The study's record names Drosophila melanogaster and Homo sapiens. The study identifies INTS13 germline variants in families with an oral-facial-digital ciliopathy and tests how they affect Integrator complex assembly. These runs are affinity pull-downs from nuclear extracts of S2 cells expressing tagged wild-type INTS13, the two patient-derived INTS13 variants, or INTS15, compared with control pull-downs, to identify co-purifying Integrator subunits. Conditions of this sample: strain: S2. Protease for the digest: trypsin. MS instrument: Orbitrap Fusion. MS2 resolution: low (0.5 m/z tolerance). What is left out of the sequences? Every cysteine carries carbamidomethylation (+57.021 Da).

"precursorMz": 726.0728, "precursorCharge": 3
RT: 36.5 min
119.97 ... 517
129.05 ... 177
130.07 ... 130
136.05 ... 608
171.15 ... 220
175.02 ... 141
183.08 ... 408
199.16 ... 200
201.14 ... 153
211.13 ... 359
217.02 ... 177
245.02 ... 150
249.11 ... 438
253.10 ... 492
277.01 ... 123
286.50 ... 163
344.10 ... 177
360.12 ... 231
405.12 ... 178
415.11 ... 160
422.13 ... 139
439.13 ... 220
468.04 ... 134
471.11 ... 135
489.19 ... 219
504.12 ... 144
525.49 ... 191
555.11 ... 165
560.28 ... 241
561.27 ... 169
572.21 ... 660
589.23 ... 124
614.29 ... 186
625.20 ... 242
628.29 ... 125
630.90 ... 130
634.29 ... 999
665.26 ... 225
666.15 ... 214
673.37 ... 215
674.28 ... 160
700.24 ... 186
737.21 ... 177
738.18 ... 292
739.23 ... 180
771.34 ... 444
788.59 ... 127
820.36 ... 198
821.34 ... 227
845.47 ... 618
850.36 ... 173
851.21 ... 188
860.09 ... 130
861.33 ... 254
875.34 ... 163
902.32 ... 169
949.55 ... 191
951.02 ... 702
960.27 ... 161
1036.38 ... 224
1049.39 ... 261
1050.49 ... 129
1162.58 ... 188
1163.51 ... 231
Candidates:
1. LYPLLDDAIITQFLAEGKR (prob. 99%)
Modified residues: none
Calculated mass: 2175.1940 Da
Matched intensity: 38%
Bond coverage: 10 of 18
Protein: Importin subunit beta (Fs(2)Ket, O18388)
Species: Drosophila melanogaster
Neutral mass: 2175.197 Da
Residues the ladder does not order: L1-Y2, P3-L4, L5-I9, T11-Q12, G17-K18
Ion assignments:
Imm-F	119.97
Imm-Y	136.05
y1	175.02
a2	249.11
b2	277.01
y3	360.12
y4	489.19
y9²⁺	525.49
y5	560.28
y17³⁺	634.29
y6	673.37
y7	820.36
y15²⁺	845.47
y17²⁺	951.02
y9	1049.39
y9 isotope	1050.49
y10	1162.58